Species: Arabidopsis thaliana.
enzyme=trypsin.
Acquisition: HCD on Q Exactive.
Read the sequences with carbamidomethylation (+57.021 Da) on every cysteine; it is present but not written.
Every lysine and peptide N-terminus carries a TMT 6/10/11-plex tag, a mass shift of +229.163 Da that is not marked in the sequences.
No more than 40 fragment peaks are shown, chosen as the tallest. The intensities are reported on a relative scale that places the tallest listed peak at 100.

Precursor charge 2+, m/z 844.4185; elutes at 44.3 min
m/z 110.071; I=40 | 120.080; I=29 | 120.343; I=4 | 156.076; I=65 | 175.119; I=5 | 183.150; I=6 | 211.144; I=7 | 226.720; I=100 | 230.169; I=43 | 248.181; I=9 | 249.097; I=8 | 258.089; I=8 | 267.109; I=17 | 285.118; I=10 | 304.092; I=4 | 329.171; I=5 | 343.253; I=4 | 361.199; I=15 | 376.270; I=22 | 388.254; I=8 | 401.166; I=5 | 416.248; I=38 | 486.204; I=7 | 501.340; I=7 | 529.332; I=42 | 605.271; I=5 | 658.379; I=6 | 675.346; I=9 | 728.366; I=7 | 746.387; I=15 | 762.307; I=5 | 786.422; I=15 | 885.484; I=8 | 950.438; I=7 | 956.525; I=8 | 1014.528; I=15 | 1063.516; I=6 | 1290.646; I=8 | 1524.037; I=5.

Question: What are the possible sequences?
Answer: WIPCVEFELEH
Match confidence: 99%
Other possibilities: none

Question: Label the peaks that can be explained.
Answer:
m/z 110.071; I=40 H immonium | 120.080; I=29 F immonium | 120.343; I=4 unassigned | 156.076; I=65 y1 | 175.119; I=5 unassigned | 183.150; I=6 int(IP-CO) | 211.144; I=7 int(IP) | 226.720; I=100 unassigned | 230.169; I=43 intact tag | 248.181; I=9 unassigned | 249.097; I=8 unassigned | 258.089; I=8 int(PC) | 267.109; I=17 y2-H2O | 285.118; I=10 y2 | 304.092; I=4 unassigned | 329.171; I=5 unassigned | 343.253; I=4 unassigned | 361.199; I=15 unassigned | 376.270; I=22 unassigned | 388.254; I=8 a1 | 401.166; I=5 unassigned | 416.248; I=38 b1 | 486.204; I=7 int(PCVE) | 501.340; I=7 a2 | 529.332; I=42 b2 | 605.271; I=5 unassigned | 658.379; I=6 unassigned | 675.346; I=9 unassigned | 728.366; I=7 unassigned | 746.387; I=15 unassigned | 762.307; I=5 int(PCVEFE) | 786.422; I=15 b4 | 885.484; I=8 b5 | 950.438; I=7 unassigned | 956.525; I=8 unassigned | 1014.528; I=15 b6 | 1063.516; I=6 unassigned | 1290.646; I=8 b8 | 1524.037; I=5 unassigned.

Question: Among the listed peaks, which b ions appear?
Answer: b1, b2, b4, b5, b6 and b8.

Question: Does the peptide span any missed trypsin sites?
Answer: None.